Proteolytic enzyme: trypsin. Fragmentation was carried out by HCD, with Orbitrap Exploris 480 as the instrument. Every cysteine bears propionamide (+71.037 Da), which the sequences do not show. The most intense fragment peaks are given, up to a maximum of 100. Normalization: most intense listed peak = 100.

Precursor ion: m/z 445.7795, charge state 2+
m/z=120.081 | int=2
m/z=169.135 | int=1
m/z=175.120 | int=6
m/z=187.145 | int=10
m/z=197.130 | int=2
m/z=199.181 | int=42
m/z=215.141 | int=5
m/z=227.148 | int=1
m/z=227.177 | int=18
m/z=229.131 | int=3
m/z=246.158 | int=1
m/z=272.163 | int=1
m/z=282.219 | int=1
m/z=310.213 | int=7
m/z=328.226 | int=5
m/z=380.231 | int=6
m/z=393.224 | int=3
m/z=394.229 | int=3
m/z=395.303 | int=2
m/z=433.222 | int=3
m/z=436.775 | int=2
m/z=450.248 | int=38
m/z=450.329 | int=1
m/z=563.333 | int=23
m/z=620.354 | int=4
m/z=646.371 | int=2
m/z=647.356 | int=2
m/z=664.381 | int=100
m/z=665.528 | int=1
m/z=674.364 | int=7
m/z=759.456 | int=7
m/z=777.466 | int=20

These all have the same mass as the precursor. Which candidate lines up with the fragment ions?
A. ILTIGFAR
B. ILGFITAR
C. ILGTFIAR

A
Matched ions (b and y): 9 for A, 5 for B and 5 for C.

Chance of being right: 99%
Fragment annotation: y6 = 664.381; a2 = 199.181; y4 = 450.248; y5 = 563.333; y7 = 777.466; b2 = 227.177; int LT-CO = 187.145; b3-H2O = 310.213; y7-H2O = 759.456; y1 = 175.120; y7-H2O^2 = 380.231; int LT = 215.141; b3 = 328.226; y2-NH3 = 229.131; y4-NH3 = 433.222; y3 = 393.224; p-H2O^2 = 436.775; y6-H2O = 646.371; y6-NH3 = 647.356; int LT-H2O = 197.130; F immonium = 120.081; y2 = 246.158; int TIG = 272.163